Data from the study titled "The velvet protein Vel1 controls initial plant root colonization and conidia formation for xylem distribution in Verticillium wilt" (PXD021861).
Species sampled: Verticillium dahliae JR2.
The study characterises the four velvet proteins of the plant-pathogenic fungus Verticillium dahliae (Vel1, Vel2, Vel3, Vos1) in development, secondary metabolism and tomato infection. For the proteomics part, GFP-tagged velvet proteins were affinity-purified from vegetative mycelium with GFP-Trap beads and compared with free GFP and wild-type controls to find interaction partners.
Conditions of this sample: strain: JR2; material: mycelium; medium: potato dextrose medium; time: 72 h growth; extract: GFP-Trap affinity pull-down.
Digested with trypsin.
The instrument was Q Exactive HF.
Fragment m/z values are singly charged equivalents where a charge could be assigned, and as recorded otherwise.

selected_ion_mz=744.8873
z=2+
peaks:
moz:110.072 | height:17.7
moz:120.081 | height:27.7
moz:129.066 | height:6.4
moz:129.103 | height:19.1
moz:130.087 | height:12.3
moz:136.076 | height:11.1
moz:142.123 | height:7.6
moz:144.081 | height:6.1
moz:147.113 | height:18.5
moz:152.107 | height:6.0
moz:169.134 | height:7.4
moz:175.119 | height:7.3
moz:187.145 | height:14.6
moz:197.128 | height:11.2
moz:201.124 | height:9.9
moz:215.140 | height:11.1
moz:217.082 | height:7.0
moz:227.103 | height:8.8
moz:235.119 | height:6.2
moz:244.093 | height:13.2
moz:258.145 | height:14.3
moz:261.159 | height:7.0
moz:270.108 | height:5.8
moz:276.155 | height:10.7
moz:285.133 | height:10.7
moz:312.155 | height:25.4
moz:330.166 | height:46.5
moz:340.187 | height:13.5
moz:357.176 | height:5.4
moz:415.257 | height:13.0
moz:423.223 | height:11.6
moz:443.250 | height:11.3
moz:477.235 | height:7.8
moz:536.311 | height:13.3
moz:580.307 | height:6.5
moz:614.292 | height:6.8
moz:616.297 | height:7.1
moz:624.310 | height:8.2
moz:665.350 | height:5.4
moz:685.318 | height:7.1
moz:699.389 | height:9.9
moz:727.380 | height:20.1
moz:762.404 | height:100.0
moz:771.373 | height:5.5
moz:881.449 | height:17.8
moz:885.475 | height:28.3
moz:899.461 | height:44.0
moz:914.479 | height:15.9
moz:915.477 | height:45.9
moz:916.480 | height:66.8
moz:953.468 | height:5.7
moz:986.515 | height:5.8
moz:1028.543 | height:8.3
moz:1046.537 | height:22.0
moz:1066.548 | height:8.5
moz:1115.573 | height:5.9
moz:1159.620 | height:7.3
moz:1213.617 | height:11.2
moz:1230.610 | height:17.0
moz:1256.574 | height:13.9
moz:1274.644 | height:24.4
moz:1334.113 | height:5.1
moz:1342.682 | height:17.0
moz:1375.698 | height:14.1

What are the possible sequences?
LTDIFHPELFEK, probability 99%

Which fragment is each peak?
- 762.404: y6
- 330.166: b3
- 899.461: y7
- 120.081: immonium F
- 312.155: b3-18
- 1274.644: y10
- 1046.537: y8
- 727.380: b6
- 129.103: y1-18
- 147.113: y1
- 881.449: y7-18
- 110.072: immonium H
- 1342.682: b11
- 187.145: a2
- 258.145: y2-18
- 1375.698: y11
- 340.187: PEL internal
- 536.311: y4
- 415.257: a4
- 130.087: y1-17
- 423.223: y3
- 443.250: b4
- 1213.617: b10
- 197.128: b2-18
- 215.140: b2
- 276.155: y2
- 285.133: FH internal
- 227.103: PE internal
- 1066.548: b9
- 477.235: b8^2
- 1159.620: y9
- 616.297: PELFE internal
- 217.082: TD internal
- 261.159: IF internal
- 580.307: y9^2
- 235.119: HP internal
- 953.468: b8
- 665.350: y5

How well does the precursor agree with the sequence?
theoretical_mz=744.8903; error=-4.0 ppm.

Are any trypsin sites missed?
Missed cleavages: none.